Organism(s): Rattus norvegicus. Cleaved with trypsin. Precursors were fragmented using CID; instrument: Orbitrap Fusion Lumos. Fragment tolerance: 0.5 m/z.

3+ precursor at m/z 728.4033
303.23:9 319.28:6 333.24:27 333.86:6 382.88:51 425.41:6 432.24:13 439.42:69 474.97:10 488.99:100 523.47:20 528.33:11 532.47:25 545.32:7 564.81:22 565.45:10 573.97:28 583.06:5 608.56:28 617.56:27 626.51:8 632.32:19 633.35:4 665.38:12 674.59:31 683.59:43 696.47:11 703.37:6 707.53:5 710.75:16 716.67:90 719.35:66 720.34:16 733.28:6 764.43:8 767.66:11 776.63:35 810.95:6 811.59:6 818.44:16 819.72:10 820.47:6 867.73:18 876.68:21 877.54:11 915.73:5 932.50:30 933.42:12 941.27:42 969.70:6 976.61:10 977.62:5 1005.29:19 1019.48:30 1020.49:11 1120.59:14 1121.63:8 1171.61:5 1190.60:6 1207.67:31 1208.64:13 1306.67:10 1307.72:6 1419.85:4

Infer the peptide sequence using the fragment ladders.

At charge 3+, a precursor m/z of 728.4033 gives a neutral mass of 2182.188 Da.

Take water plus a proton (19.018) as the start and read the y series from the C-terminus:
y? 303.23: +284.21 = perhaps F + H, or H + M(+15.99), or Q + R (order unknown)
y? 432.24: +129.01 = E
y? 545.32: +113.08 = L/I
y? 632.32: +87.00 = S
y? 719.35: +87.03 = S
y? 818.44: +99.09 = V
y? 932.50: +114.06 = N
y? 1019.48: +86.98 = S
y? 1120.59: +101.11 = T
y? 1207.67: +87.08 = S
y? 1306.67: +99.00 = V
y? 1419.85: +113.18 = L/I
Step from the last y ion to MH+: 763.35 = residues left unassigned

b series, N-terminal residue first, counted from a proton (1.007):
b? 528.33: +527.32 = residues left unassigned
b? 665.38: +137.05 = H
b? 764.43: +99.05 = V
b? 976.61: +212.18 = perhaps D + P, or L/I + V (order unknown)

That gives [527.32]HVLVSTSNVSSLE[284.21]; these steps do not settle the rest. Leu and Ile weigh the same, so both are written L.

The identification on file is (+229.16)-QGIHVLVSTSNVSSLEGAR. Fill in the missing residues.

Gap 527.32 -> (+229.16)-QGI (527.327)
Gap 284.21 -> GAR (284.160)
Calculated mass 2182.191 Da; observed 2182.188 Da.

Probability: 99%
Annotation:
b7++	488.99
b6++	439.42
y7	719.35
b5++	382.88
b11++	683.59
b16++	941.27
b13++	776.63
y12	1207.67
b11-H2O++	674.59
y9	932.50
y10	1019.48
b9-H2O++	573.97
b10-H2O++	617.56
b4++	333.24
b8++	532.47
b15++	876.68
b18++	1005.29
y6	632.32
b15-H2O++	867.73
y14++	710.75
y8	818.44
y7 13C	720.34
y11	1120.59
y4	432.24
y12 13C	1208.64
b4	665.38
y9 13C	933.42
b3	528.33
b13-H2O++	767.66
y10 13C	1020.49
y13	1306.67
b7	976.61
y3	303.23
y11 13C	1121.63
b10++	626.51
b5	764.43
y5	545.32
y13 13C	1307.72
b17++	969.70
y12-NH3	1190.60
b14-H2O++	810.95
b9++	583.06
b7 13C	977.62
y14	1419.85
y6 13C	633.35